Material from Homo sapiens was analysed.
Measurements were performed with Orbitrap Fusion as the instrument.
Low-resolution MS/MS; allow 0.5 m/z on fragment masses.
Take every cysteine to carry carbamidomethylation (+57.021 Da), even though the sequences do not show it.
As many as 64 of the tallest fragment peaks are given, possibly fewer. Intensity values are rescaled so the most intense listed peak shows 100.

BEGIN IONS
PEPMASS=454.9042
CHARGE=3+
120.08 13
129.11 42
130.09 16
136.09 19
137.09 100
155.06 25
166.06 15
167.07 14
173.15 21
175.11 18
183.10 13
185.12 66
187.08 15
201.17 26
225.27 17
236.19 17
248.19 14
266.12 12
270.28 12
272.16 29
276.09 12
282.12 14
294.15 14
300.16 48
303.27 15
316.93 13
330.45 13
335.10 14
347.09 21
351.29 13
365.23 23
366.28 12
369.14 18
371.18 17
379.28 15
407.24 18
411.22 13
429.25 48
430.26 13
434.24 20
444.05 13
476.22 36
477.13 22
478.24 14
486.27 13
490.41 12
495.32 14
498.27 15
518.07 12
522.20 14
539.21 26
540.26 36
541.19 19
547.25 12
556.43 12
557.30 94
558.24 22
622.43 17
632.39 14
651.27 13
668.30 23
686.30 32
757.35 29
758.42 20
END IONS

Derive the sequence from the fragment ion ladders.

Converting the precursor at m/z 454.9042 (3+) to neutral mass gives 1361.691 Da.

The y series goes from the C-terminus, and its starting value is water plus a proton (19.018):
y(n) 185.12: +166.10 = a gap that this step does not resolve
y(n) 300.16: +115.04 = D
y(n) 429.25: +129.09 = E
y(n) 557.30: +128.05 = K/Q
y(n) 686.30: +129.00 = E
y(n) 757.35: +71.05 = A
Gap from the last y ion to MH+: 605.35 = a gap that this step does not resolve

From a start of one proton (1.007), the b ions read from the N-terminal end:
b(n) 236.19: +235.18 = a gap that this step does not resolve
b(n) 365.23: +129.04 = E

b 365.23 plus y 757.35 differs from the neutral mass plus two protons by 241.13 = tentatively K/Q + L/I, order unknown

Combined: [gap 235.18]E[gap 241.13]AE(K/Q)ED[gap 166.10]. These steps give only the mass of each gap.

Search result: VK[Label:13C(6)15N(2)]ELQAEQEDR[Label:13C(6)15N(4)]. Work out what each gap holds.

The gap of 235.18 is VK[Label:13C(6)15N(2)], calculated 235.178.
The gap of 241.13 is LQ, calculated 241.143.
The gap of 166.10 is R[Label:13C(6)15N(4)], calculated 166.109.
Total: 1361.691 Da calculated, 1361.691 Da from the precursor.

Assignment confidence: confident, 99%
What each peak is: 557.30 y4, 185.12 y1, 300.16 y2, 429.25 y3, 540.26 y4-NH3, 686.30 y5, 757.35 y6, 539.21 y4-H2O, 365.23 b3, 558.24 y4 M+1, 236.19 b2, 379.28 y6++, 282.12 y2-H2O, 632.39 y10++, 183.10 b3++, 411.22 y3-H2O, 430.26 y3 M+1